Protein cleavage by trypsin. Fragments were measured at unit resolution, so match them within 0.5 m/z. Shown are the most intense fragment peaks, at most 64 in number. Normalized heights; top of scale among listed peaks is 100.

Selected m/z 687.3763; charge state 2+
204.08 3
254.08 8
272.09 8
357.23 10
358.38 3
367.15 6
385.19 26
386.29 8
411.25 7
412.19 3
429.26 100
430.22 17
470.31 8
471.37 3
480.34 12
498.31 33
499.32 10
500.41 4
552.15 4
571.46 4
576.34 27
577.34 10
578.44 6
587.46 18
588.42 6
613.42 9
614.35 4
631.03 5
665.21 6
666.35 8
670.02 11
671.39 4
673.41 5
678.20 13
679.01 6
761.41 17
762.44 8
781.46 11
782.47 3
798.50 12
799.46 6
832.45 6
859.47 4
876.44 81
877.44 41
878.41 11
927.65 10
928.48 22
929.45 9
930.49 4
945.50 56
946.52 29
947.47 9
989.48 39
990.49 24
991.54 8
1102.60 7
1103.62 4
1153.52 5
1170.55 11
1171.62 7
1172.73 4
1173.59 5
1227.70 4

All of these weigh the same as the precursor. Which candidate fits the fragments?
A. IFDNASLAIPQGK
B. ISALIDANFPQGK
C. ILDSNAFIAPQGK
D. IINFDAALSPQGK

B

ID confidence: 0.99
Marked peaks: y4 = 429.26, y8 = 876.44, b9 = 945.50, y8 13C = 877.44, y9 = 989.48, b5 = 498.31, b9 13C = 946.52, y5 = 576.34, b4 = 385.19, y9 13C = 990.49, b9-NH3 = 928.48, y11²⁺ = 587.46, y7 = 761.41, y4 13C = 430.22, precursor-H2O²⁺ = 678.20, b8 = 798.50, b5-H2O = 480.34, b11 = 1170.55, b8-NH3 = 781.46, b5 13C = 499.32, a4 = 357.23, y5 13C = 577.34, b6 = 613.42, b9-NH3 13C = 929.45, y7 13C = 762.44, a5 = 470.31, b3 = 272.09, b7-H2O = 666.35, b3-H2O = 254.08, b4 13C = 386.29, y4-H2O = 411.25, b11 13C = 1171.62, y10 = 1102.60, b4-H2O = 367.15, b8 13C = 799.46, y11 = 1173.59, y6-NH3 = 673.41, b11-NH3 = 1153.52, y12²⁺ = 631.03, b6 13C = 614.35, b12 = 1227.70, y8-NH3 = 859.47, y10 13C = 1103.62, b8-NH3 13C = 782.47, y2 = 204.08